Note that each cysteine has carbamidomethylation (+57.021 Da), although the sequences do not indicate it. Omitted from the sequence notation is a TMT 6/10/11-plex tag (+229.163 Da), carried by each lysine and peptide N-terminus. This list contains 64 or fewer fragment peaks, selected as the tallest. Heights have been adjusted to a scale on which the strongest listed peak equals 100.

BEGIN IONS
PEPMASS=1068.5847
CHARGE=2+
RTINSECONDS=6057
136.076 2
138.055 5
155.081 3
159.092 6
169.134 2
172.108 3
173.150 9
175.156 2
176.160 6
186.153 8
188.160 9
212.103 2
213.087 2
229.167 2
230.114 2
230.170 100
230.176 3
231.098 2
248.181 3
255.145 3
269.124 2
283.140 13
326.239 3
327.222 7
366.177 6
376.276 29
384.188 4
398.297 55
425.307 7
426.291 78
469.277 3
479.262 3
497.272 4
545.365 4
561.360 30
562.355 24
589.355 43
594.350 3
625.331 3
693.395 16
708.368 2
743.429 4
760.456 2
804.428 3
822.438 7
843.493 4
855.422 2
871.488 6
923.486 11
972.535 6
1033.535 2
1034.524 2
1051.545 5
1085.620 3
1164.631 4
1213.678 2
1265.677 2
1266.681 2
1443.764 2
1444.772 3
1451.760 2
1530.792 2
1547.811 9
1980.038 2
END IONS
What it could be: {"PVYPGQTLQTEMWK": "very high, 99%"}
Modified residues: only the fixed ones; Formula: C93[13C]8H156N20[15N]2O26S; Calculated mass: 2135.1491 Da; Matched intensity: 84%; Bonds covered: 12 of 13; Source protein: Peroxisomal multifunctional enzyme type 2 (HSD17B4, P51659); Residues: 566-579; Organism: Homo sapiens; Measured neutral mass: 2135.155 Da; Stretches of unproven order: P4-G5
Peak identities:
mz,ion
230.170,cleaved tag
426.291,b2+
398.297,a2+
589.355,b3+
561.360,a3+
376.276,y1+
562.355,y2+
693.395,y3+
283.140,internal-PGQ
923.486,y5+
1547.811,y11+
822.438,y4+
327.222,b1+
159.092,Imm-W
871.488,b6+
972.535,b7+
1051.545,y6+
497.272,internal-PGQTL
384.188,internal-PGQT
743.429,b5+
843.493,a6+
1164.631,y7+
1085.620,b8+
155.081,internal-PG
1444.772,b11+ M+1
625.331,internal-PGQTLQ
804.428,y4-H2O+
1266.681,y8+ M+1
212.103,internal-QT-H2O
1034.524,y6-NH3+
1265.677,y8+
1033.535,y6-H2O+
230.114,internal-QT
1530.792,y11-NH3+
1443.764,b11+
1213.678,b9+
136.076,Imm-Y
213.087,internal-TE-H2O
231.098,internal-TE

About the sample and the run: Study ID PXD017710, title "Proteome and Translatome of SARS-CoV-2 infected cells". The sample was sourced from Homo sapiens. The sample: run type: fraction series; material: cells; fraction: 6. Cleavage enzyme: trypsin. Spectra from Q Exactive HF, fragmentation method HCD.